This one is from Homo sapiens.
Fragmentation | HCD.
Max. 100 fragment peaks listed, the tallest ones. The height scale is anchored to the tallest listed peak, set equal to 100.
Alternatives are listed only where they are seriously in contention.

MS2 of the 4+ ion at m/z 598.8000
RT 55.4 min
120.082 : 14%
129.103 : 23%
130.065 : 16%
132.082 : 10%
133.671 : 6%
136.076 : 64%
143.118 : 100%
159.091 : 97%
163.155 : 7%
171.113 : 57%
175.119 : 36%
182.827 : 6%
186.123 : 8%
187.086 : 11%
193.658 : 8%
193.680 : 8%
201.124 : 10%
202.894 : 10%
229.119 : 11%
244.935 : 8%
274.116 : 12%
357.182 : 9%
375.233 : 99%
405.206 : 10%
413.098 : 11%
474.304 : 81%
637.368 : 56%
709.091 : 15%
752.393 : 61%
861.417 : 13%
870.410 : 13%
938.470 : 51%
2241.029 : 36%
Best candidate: AVIDWPTEEGKEVWDYVTVR - 0.90
Theoretical neutral mass: 2391.1747 Da; Intensity explained: 75%; Protein's organism: Homo sapiens; Order not shown by the fragments: A1-V2, I3-V13, T18-V19
Annotation: [(175.12, "y1+"), (375.23, "y3+"), (474.30, "y4+"), (637.37, "y5+"), (752.39, "y6+"), (938.47, "y7+"), (171.11, "b2+"), (143.12, "a2+"), (186.12, "internal GK"), (201.12, "internal VT"), (229.12, "internal ID"), (136.08, "immonium Y"), (159.09, "immonium W")]